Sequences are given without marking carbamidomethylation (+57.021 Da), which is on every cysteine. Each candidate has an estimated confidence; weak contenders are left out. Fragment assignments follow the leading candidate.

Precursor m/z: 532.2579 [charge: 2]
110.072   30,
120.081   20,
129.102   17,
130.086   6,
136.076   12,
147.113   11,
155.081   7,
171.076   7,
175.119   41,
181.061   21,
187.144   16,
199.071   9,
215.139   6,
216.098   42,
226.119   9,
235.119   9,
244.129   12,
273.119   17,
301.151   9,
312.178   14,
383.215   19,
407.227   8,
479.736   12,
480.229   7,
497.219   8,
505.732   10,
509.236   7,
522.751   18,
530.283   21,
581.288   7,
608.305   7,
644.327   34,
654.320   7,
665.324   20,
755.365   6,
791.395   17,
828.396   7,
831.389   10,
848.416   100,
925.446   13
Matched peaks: 175.12 [y1 +R]; 312.18 [y2 +H]; 383.22 [y3 +A]; 530.28 [y4 +F]; 644.33 [y5 +N]; 791.40 [y6 +F]; 848.42 [y7 +G]; 216.10 [b2 +SQ]; 273.12 [b3 +G]; 831.39 [y7-NH3]; 480.23 [y8-NH3++]; 199.07 [b2-NH3]; 110.07 [immonium H]; 120.08 [immonium F]
Call: SQGFNFAHR (0.99)
PTMs: none
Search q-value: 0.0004
From protein: Ser thr protein phosphatase (A0A0F7SMR3)
Position in protein: 375-383
Protein's organism: Phaffia rhodozyma
Observed mass: 1062.501 Da
Order not shown by the fragments: S1-Q2

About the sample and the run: The sample under study is from Phaffia rhodozyma. Proteins were subjected to digestion with trypsin. Measured on Q Exactive HF-X (HCD).